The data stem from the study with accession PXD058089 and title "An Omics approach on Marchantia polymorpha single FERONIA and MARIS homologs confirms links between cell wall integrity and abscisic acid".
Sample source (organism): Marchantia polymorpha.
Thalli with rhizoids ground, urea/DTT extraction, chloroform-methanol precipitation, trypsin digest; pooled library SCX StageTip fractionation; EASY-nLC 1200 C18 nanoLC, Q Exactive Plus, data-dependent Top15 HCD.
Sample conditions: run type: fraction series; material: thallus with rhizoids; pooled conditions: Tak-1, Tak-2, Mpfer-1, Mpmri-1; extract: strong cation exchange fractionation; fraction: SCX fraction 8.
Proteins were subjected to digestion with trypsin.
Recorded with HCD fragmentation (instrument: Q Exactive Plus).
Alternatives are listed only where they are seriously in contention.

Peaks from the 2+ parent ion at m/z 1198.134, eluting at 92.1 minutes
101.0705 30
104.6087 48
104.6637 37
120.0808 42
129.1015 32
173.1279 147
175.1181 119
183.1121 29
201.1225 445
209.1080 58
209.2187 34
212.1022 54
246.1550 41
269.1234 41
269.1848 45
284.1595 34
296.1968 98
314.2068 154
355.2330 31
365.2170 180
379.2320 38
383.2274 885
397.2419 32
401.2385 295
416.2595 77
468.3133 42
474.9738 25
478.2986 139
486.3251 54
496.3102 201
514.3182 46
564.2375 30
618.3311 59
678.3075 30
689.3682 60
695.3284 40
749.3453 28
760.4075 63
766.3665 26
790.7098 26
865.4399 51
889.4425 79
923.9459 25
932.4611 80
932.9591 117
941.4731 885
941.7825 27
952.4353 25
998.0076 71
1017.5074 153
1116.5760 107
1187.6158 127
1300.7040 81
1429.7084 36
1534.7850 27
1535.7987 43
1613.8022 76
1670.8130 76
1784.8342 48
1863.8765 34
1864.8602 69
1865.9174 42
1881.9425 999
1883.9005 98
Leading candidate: TVISIPNGPSELAVQEAAW[Oxidation]GLAR - 90%
Modifications: oxidation on W19; Calculated monoisotopic mass: 2394.2543 Da; Bonds covered: 16 of 22; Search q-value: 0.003; Precursor neutral mass: 2394.253 Da; Stretches of unproven order: T1-V2, P6-G8, P9-E11, G20-L21
Peak labels: [(101.0705, "imm(Q)"), (173.1279, "a2+"), (175.1181, "y1+"), (183.1121, "b2-H2O+"), (201.1225, "b2+"), (212.1022, "internal PN"), (246.1550, "y2+"), (269.1234, "internal PNG"), (296.1968, "b3-H2O+"), (314.2068, "b3+"), (383.2274, "b4-H2O+"), (401.2385, "b4+"), (416.2595, "y4+"), (486.3251, "a5+"), (496.3102, "b5-H2O+"), (514.3182, "b5+"), (618.3311, "y5+"), (689.3682, "y6+"), (760.4075, "y7+"), (889.4425, "y8+"), (932.4611, "y18-H2O++"), (932.9591, "y18-NH3++"), (941.4731, "y18++"), (998.0076, "y19++"), (1017.5074, "y9+"), (1116.5760, "y10+"), (1187.6158, "y11+"), (1300.7040, "y12+"), (1613.8022, "y15+"), (1881.9425, "y18+")]